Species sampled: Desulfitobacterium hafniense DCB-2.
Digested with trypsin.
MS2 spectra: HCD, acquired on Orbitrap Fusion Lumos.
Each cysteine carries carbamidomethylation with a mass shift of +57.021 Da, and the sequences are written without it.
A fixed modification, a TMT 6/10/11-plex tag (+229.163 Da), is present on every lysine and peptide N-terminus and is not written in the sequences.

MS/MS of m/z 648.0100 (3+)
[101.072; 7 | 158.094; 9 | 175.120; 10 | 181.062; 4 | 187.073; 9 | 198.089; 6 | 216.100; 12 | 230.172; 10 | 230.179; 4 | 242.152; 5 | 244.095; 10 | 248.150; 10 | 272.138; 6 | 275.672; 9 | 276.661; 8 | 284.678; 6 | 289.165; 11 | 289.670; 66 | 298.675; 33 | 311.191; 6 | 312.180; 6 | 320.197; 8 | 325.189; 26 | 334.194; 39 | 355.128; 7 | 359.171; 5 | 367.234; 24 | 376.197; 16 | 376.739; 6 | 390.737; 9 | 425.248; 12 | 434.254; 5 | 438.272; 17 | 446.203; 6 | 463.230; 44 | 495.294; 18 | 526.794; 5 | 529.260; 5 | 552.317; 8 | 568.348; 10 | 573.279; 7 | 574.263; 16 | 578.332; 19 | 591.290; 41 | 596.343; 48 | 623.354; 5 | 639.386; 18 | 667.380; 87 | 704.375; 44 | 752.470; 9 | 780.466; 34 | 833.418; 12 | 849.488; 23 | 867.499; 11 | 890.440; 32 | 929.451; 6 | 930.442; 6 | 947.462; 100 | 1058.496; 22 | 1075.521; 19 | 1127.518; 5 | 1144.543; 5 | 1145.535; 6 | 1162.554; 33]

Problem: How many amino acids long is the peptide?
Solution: 18 amino acid residues.

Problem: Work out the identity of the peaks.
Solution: 101.072 [immonium Q], 158.094 [y1-NH3], 175.120 [y1], 187.073 [internal GE], 198.089 [internal SQ-H2O], 216.100 [internal SQ], 230.172 [whole tag], 242.152 [internal LQ], 244.095 [internal GGE], 248.150 [b3++], 272.138 [y3-NH3], 289.165 [y3], 289.670 [b4-H2O++], 298.675 [b4++], 325.189 [b5-H2O++], 334.194 [b5++], 359.171 [y4-NH3], 367.234 [b1], 376.197 [y4], 390.737 [b6++], 425.248 [b7-H2O++], 434.254 [b7++], 438.272 [b2], 446.203 [y5-NH3], 463.230 [y5], 495.294 [b3], 526.794 [b9++], 529.260 [y11-H2O++], 568.348 [a4], 573.279 [y6-H2O], 574.263 [y6-NH3], 578.332 [b4-H2O], 591.290 [y6], 596.343 [b4], 639.386 [a5], 667.380 [b5], 704.375 [y7], 752.470 [a6], 780.466 [b6], 833.418 [y8], 849.488 [b7-H2O], 867.499 [b7], 890.440 [y9], 929.451 [y10-H2O], 930.442 [y10-NH3], 947.462 [y10], 1058.496 [y11-NH3], 1075.521 [y11], 1144.543 [y12-H2O], 1145.535 [y12-NH3], 1162.554 [y12]

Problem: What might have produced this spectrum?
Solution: HAGTALSQGGELQSSGGR
Reliability: near certain

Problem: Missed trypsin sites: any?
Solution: None present.

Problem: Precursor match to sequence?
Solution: The m/z should be 648.0028 in theory, so the error is +11.0 ppm.

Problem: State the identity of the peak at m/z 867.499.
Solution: The peak at m/z 867.499 comes from b7, that is, the first 7 residues (HAGTALS), charge 1+.